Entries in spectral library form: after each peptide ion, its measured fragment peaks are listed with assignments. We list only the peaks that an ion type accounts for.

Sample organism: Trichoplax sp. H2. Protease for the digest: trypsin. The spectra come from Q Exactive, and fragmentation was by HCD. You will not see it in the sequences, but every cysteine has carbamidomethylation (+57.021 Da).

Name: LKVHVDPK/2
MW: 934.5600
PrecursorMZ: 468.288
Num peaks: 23
70.066 23 imm P
72.081 6 imm V
84.081 31 imm K-NH3
86.097 18 imm L/I
101.108 6 imm K
110.071 9 imm H
129.102 66 y1-H2O
130.086 6 y1-NH3
147.113 23 y1
226.155 18 y2-H2O
227.138 2 y2-NH3
237.134 7 internal-VH
242.187 4 b2
244.165 100 y2
323.246 1 b3-H2O
336.202 3 internal-VHV
341.255 4 b3
352.161 14 internal-HVD
451.229 14 internal-VHVD
478.311 4 b4
595.320 1 y5
692.408 18 b6
694.386 3 y6
Estimated confidence: 0.99

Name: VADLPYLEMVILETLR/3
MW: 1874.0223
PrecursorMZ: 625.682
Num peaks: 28
136.075 17 imm Y
143.117 16 a2
171.112 26 b2
175.118 27 y1
199.179 14 internal-IL-CO
215.139 12 internal-TL
227.174 5 internal-IL
233.127 21 internal-PY-CO
243.132 15 internal-LE
261.122 23 internal-PY
286.138 42 b3
288.202 6 y2
371.228 19 a4
372.224 5 y3-NH3
374.205 12 internal-LPY
389.249 31 y3
399.222 5 b4
500.280 6 y4-H2O
503.247 21 internal-PYLE
518.292 84 y4
631.375 96 y5
634.289 5 internal-PYLEM
744.456 100 y6
843.522 28 y7
901.460 17 b8
974.567 30 y8
1032.494 13 b9
1103.615 16 y9
Estimated confidence: 0.99

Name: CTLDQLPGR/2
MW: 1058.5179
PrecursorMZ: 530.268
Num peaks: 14
74.061 13 imm T
84.045 14 imm Q-NH3
86.097 100 imm L/I
88.040 7 imm D
133.043 10 a1
175.120 13 y1
234.090 12 a2
244.074 7 b2-H2O
262.085 10 b2
329.192 21 y3
442.279 8 y4
570.335 9 y5
685.364 11 y6
798.446 13 y7
Estimated confidence: 0.99